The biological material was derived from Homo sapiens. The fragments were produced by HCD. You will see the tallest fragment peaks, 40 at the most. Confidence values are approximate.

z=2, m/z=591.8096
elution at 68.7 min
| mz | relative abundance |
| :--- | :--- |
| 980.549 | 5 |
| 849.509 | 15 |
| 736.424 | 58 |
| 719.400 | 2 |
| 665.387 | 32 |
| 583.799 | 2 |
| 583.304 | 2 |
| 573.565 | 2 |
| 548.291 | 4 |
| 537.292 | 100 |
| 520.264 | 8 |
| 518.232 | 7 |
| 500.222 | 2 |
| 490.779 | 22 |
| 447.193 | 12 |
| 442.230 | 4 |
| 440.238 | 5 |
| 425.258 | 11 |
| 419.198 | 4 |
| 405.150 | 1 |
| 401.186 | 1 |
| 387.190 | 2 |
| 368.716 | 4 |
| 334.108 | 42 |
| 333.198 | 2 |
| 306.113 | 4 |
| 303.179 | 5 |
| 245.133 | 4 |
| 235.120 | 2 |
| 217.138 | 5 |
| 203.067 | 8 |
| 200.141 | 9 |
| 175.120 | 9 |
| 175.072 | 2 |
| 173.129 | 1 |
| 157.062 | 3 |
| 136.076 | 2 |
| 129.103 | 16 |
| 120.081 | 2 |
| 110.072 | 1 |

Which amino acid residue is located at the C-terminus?
The residue is arginine (R).

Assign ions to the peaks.
y4 537.292
y6 736.424
b3 334.108
y5 665.387
y8 2+ 490.779
y7 849.509
b4 447.193
y7 2+ 425.258
internal-AK 200.141
y1 175.120
b2 203.067
y4-NH3 520.264
b5 518.232
y2 303.179
y3 440.238
internal-ML-CO 217.138
y8 980.549
y6 2+ 368.716
y9 2+ 548.291
a4 419.198
internal-ML 245.133
a3 306.113
y6-NH3 719.400
y5 2+ 333.198
internal-PH 235.120
b5-H2O 500.222
a2 175.072
imm H 110.072

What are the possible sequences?
SDMLAKPHQR 0.99

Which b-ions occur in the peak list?
b2, b3, b4 and b5.